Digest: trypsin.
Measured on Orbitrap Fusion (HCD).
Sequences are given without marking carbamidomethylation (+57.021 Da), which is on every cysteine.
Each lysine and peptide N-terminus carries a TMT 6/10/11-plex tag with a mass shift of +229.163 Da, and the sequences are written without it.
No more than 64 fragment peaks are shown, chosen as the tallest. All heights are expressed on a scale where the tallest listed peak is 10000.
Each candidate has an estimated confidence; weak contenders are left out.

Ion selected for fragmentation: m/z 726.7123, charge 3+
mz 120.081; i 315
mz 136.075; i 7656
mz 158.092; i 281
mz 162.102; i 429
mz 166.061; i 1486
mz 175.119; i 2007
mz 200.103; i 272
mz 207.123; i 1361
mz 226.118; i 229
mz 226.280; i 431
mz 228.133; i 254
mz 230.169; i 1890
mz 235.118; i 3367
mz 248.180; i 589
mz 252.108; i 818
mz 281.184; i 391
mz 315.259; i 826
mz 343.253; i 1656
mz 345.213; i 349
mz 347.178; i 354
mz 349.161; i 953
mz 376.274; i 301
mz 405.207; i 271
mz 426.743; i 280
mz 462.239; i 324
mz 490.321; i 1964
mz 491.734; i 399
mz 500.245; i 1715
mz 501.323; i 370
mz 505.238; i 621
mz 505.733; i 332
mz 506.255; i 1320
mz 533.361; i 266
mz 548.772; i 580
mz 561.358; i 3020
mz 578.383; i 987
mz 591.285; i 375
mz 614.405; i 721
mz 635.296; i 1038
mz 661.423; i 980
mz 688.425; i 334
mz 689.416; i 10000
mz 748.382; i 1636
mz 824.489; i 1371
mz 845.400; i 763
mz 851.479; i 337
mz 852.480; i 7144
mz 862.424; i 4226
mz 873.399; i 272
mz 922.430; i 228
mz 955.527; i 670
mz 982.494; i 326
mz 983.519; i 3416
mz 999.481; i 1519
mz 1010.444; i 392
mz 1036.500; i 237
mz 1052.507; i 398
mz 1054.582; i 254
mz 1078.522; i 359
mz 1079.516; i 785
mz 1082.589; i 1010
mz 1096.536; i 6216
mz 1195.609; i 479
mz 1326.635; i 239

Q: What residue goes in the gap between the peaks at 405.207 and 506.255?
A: Gap of 101.048 observed, consistent with residue mass 101.048 for threonine (T).

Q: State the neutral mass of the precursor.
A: 2177.115 Da, i.e. (m/z − 1.00728) × 3.

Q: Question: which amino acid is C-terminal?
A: Arginine [R].

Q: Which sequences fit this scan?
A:
1) IFAQYMVPHNLETTER, 0.99

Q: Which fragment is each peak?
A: 175.119 y1 | 405.207 y3 | 506.255 y4 | 635.296 y5 | 748.382 y6 | 862.424 y7 | 999.481 y8 | 500.245 y8^2 | 1096.536 y9 | 548.772 y9^2 | 1195.609 y10 | 1326.635 y11 | 343.253 b1 | 490.321 b2 | 561.358 b3 | 689.416 b4 | 852.480 b5 | 983.519 b6 | 1082.589 b7 | 158.092 y1-NH3 | 845.400 y7-NH3 | 491.734 y8-NH3^2 | 1078.522 y9-H2O | 1079.516 y9-NH3 | 315.259 a1 | 533.361 a3 | 661.423 a4 | 824.489 a5 | 955.527 a6 | 200.103 int AQ | 207.123 int PH-CO | 228.133 int NL | 235.118 int PH | 252.108 int HN | 349.161 int PHN | 591.285 int PHNLE | 120.081 imm. F | 136.075 imm. Y | 230.169 tag ion